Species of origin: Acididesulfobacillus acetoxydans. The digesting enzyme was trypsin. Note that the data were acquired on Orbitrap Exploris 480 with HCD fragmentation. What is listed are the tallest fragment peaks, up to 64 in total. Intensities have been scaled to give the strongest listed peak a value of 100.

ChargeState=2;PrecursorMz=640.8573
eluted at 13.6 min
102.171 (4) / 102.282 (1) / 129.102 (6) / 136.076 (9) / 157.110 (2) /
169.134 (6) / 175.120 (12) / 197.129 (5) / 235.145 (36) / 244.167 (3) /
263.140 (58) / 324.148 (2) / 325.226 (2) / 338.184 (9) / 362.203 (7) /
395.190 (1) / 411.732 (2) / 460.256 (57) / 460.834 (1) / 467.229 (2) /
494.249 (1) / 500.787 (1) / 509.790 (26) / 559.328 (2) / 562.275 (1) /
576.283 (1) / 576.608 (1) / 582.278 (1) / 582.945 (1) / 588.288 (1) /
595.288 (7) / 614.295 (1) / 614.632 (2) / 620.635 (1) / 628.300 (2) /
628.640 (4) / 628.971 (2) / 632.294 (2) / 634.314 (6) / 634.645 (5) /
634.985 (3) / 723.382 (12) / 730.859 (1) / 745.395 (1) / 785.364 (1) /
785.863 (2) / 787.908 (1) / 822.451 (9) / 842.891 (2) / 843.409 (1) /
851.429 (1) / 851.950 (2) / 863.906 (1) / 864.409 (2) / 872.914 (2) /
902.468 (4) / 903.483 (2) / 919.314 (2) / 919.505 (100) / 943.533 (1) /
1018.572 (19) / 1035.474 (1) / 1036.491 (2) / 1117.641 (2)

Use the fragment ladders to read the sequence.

In neutral form, the 2+ precursor at m/z 640.8573 has a mass of 1279.700 Da.

y-ion series, C-terminus onward, starting at 19.018 (water plus a proton):
y1 175.120: +156.102 = R
y2 338.184: +163.064 = Y
y3 467.229: +129.045 = E
y4 595.288: +128.059 = Q
y5 723.382: +128.094 = K
y6 822.451: +99.069 = V
y7 919.505: +97.054 = P
y8 1018.572: +99.067 = V
y9 1117.641: +99.069 = V
Last y ion to MH+: 163.07 = Y

Reading the b ions from the N-terminus, with a proton (1.007) as the start:
b2 263.140: +262.133 = maybe V + Y; order not shown
b(n) 943.533: +680.393 = an open gap
Step from the final b ion to the whole peptide (MH+ - H2O): 319.16 = maybe R + Y; order not shown

Assigned peptide YVVPVKQEYR, theoretical mass 1279.692 Da.

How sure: almost certain
Assigned peaks:
136.076	Y immonium
157.110	y1-H2O
169.134	VP-CO internal
175.120	y1
197.129	VP internal
235.145	a2
263.140	b2
325.226	PVK internal
338.184	y2
411.732	y6++
460.256	y7++
467.229	y3
500.787	y8-H2O++
509.790	y8++
559.328	y9++
595.288	y4
723.382	y5
745.395	PVKQEY internal
822.451	y6
919.505	y7
943.533	b8
1018.572	y8
1117.641	y9